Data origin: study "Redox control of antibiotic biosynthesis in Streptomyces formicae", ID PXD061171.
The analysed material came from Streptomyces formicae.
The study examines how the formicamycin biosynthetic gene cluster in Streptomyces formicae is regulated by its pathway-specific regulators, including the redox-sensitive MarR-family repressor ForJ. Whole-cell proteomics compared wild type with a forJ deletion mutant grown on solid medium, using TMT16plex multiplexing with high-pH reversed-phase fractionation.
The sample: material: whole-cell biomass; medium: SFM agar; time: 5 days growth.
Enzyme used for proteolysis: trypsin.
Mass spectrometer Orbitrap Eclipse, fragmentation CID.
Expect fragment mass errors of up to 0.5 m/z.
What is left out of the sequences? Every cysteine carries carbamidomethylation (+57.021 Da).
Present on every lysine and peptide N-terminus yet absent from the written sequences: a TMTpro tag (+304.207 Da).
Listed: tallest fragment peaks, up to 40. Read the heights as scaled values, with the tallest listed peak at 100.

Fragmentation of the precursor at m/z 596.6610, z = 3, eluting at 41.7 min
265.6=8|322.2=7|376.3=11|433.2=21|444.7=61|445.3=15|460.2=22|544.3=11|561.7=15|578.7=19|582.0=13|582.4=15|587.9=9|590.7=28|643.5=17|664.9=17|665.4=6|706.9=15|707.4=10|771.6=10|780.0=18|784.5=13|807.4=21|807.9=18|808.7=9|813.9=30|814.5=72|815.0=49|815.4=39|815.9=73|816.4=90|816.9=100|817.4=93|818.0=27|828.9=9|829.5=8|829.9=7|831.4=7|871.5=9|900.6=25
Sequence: AGPLQESGGARPTSR
Estimated confidence: very strong, 99%
Modifications: only the fixed ones
Molecular formula: C68[13C]7H127N23[15N]2O25
Theoretical neutral mass: 1786.9610 Da
Intensity explained: 24%
Bonds covered: 7 of 14
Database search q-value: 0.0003
Protein: Putative LacI-family transcriptional regulator (KY5_1444, A0A291Q4C8)
Location: 2-16
Protein's organism: Streptomyces formicae
Observed mass: 1786.961 Da
Annotated peaks:
322.2 b4(2+)
376.3 b1
433.2 b2
444.7 y9(2+)
460.2 y4
590.7 precursor-H2O(3+)
643.5 b4
664.9 b11(2+)
706.9 y14(2+)
771.6 b5
807.4 b14(2+)
900.6 b6